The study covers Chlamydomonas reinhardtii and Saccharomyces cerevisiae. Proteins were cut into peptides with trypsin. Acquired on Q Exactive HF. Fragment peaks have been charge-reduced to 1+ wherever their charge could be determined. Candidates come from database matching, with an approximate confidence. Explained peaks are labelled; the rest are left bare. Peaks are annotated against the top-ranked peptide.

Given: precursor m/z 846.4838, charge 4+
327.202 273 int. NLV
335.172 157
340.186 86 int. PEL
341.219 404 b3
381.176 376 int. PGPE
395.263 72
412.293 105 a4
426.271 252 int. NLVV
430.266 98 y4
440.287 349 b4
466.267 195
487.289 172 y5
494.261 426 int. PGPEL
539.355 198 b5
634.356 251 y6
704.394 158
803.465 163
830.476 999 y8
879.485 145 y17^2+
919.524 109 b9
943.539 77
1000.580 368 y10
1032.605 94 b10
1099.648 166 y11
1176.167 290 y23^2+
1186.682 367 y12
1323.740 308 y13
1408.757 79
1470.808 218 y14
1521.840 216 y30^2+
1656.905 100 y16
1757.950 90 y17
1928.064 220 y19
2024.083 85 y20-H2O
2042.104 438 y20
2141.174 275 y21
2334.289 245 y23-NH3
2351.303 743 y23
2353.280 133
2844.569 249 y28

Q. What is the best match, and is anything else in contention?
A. INLVVPGPELPLVNGITSVFHSVGIPVFGPSVK
P(correct): 0.99